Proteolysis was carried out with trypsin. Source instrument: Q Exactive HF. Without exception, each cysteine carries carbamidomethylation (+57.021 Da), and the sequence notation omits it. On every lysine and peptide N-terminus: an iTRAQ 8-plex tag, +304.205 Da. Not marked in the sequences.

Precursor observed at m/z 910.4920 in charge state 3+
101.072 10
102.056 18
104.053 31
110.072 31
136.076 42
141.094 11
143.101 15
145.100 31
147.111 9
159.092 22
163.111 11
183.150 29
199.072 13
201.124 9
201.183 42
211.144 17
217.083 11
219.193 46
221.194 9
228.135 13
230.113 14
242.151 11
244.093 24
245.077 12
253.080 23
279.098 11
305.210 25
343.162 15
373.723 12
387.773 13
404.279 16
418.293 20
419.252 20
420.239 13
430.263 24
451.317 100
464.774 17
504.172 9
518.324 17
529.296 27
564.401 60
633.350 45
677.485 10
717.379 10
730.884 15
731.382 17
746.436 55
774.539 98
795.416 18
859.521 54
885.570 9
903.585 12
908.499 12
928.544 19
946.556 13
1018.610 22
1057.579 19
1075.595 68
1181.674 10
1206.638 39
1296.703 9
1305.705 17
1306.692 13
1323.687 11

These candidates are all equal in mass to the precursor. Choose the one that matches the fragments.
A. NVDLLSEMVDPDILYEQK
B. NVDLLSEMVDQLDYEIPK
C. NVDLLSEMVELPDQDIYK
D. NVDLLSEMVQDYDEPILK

D. Ion matches (b and y): 10 for A, 11 for B, 10 for C and 18 for D.

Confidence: very strong, 99%
Annotation: 101.07 -> immonium Q, 102.06 -> immonium E, 104.05 -> immonium M, 136.08 -> immonium Y, 183.15 -> int PI-CO, 199.07 -> int SE-H2O, 201.12 -> int LS, 211.14 -> int PI, 217.08 -> int SE, 228.14 -> int VQ, 244.09 -> int QD, 245.08 -> int DE, 279.10 -> int DY, 343.16 -> int VQD, 387.77 -> y4^2, 419.25 -> b1, 451.32 -> y1, 518.32 -> b2, 564.40 -> y2, 633.35 -> b3, 677.49 -> y3, 746.44 -> b4, 774.54 -> y4, 859.52 -> b5, 885.57 -> y5-H2O, 903.59 -> y5, 928.54 -> b6-H2O, 946.56 -> b6, 1018.61 -> y6, 1057.58 -> b7-H2O, 1075.60 -> b7, 1181.67 -> y7, 1206.64 -> b8, 1296.70 -> y8, 1305.71 -> b9